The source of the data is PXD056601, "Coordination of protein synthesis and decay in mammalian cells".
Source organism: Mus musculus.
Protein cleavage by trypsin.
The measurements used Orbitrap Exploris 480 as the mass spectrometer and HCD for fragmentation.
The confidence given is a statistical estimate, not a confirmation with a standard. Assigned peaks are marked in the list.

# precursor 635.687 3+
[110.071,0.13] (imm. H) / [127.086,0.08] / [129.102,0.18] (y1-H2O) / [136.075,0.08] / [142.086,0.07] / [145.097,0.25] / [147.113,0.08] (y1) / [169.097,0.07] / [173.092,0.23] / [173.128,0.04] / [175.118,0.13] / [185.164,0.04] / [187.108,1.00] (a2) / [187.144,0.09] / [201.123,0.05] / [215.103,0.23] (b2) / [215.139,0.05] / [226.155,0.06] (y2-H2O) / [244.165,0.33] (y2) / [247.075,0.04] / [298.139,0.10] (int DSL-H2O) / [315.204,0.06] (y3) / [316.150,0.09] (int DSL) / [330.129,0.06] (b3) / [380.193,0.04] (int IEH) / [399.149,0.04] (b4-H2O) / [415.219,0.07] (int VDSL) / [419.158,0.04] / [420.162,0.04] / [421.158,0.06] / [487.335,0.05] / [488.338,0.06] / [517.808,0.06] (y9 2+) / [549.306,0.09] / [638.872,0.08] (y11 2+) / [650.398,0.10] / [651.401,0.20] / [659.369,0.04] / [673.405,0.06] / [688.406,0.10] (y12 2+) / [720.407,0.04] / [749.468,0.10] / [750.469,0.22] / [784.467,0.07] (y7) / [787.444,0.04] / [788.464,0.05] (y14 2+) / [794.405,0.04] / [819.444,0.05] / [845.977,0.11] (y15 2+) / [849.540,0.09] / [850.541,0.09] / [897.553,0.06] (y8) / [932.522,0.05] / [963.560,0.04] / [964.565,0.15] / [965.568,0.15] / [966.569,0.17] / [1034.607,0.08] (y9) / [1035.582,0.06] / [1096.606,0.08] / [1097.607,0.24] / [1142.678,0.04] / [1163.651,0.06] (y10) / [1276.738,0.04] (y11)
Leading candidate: DVDSLVIEHIQVNKAPK
Confidence: firm
Mods: none | Formula: C84H141N23O27 | Monoisotopic mass: 1904.0367 Da | Share of listed intensity explained: 47% | Backbone bonds with an ion: 11 of 16 | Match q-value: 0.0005 | Precursor neutral mass: 1904.039 Da